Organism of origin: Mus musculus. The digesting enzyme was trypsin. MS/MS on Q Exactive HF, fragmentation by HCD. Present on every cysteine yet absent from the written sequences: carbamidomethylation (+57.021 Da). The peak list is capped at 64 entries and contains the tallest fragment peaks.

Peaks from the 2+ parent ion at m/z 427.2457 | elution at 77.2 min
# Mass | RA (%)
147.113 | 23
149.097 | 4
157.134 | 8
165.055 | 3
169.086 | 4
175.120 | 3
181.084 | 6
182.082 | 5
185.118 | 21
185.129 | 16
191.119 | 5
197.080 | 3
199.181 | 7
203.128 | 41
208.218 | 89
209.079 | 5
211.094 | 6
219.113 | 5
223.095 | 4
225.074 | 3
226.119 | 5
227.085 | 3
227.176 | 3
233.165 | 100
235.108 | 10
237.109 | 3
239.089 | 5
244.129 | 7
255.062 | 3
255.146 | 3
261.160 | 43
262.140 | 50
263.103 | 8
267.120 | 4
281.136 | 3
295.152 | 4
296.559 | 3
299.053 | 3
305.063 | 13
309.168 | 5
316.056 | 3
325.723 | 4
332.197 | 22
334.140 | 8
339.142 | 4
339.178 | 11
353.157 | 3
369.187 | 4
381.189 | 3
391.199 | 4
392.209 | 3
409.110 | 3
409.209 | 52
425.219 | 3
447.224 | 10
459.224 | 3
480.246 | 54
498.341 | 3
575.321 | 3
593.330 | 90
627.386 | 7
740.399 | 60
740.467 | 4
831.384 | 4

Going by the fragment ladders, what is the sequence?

The precursor at m/z 427.2457 with charge 2+ has a neutral mass of 852.477 Da.

The y-ion series, read from the C-terminus, with a start of 19.018 (water plus a proton):
y1 147.113: +128.095 = K
y2 262.140: +115.027 = D
y3 409.209: +147.069 = F
y4 480.246: +71.037 = A
y5 593.330: +113.084 = L/I
y6 740.399: +147.069 = F
From the last y ion to the intact peptide (MH+): 113.09 = L/I

Result: IFLAFDK, 852.475 Da (calculated). Caveat: nothing in these steps tells L from I.

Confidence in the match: 99%
Explained peaks:
147.113,y1
157.134,int(LA-CO)
185.129,int(LA)
191.119,int(AF-CO)
219.113,int(AF)
233.165,a2
235.108,int(FD-CO)
244.129,y2-H2O
261.160,b2
262.140,y2
263.103,int(FD)
332.197,int(FLA)
334.140,int(AFD)
391.199,y3-H2O
409.209,y3
447.224,int(LAFD)
480.246,y4
575.321,y5-H2O
593.330,y5
740.399,y6